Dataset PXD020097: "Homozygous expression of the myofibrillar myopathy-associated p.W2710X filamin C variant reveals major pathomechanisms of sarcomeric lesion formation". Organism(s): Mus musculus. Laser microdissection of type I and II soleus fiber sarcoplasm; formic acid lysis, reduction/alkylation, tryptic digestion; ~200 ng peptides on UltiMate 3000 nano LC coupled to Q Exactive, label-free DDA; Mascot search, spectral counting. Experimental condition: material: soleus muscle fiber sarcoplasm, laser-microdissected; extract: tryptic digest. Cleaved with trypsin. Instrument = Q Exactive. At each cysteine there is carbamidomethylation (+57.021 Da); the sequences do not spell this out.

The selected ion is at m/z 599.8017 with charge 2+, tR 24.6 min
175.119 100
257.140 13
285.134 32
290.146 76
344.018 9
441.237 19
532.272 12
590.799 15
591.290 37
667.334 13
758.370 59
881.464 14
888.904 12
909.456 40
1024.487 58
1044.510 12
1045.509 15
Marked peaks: 175.119 [y1]; 257.140 [a2]; 285.134 [b2]; 290.146 [y2]; 441.237 [b3]; 532.272 [y4]; 590.799 [prec-H2O 2+]; 591.290 [prec-NH3 2+]; 667.334 [b5]; 758.370 [y6]; 881.464 [a7]; 909.456 [b7]; 1024.487 [b8]; 1044.510 [y8-NH3]; 1045.509 [y8-NH3 M+1]
Potential peptides:
#1 HFRPELEDR | 0.99
PTMs: none | Calculated mass: 1197.5891 Da | Backbone bonds with an ion: 5 of 8 | Source protein: NADH dehydrogenase [ubiquinone] flavoprotein 1, mitochondrial (Ndufv1, Q91YT0) | Position in protein: 441-449 | Neutral mass: 1197.589 Da